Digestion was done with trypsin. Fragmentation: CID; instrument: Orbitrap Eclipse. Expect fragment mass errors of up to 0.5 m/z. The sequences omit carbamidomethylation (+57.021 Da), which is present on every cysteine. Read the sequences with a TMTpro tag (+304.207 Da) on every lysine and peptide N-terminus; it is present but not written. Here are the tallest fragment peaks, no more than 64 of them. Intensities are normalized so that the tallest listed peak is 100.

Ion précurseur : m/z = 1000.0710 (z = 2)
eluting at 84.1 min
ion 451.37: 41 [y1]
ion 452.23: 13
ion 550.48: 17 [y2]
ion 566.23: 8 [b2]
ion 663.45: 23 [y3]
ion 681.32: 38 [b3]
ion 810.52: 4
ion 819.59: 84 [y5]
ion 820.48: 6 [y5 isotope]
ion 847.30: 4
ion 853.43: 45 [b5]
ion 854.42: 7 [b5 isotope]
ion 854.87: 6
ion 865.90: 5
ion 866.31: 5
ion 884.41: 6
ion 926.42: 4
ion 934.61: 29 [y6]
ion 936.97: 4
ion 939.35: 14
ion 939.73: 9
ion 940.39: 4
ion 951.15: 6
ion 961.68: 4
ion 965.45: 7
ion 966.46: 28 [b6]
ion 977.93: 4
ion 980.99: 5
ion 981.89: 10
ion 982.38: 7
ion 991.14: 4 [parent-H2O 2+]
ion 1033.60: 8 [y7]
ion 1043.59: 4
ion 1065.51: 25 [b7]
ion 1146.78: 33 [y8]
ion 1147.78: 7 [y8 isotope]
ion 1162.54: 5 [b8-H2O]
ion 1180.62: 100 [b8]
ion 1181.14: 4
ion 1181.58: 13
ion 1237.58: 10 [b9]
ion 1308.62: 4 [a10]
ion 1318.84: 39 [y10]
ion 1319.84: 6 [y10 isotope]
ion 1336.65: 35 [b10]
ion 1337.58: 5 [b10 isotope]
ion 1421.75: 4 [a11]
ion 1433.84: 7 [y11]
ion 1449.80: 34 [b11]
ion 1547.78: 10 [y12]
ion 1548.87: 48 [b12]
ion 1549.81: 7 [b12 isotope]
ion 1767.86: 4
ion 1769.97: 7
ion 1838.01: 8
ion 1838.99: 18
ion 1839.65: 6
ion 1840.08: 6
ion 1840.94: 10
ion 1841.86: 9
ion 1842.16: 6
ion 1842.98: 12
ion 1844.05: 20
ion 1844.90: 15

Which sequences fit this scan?
1. FNDGDIVDGVIVK (near certain, 99%)

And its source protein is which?
Small ribosomal subunit protein bS1 (KY5_1952c, A0A291Q595), residues 36 to 48; it is shared, with other genes numbering 1.

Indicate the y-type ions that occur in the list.
y1, y2, y3, y5, y6, y7, y8, y10, y11 and y12.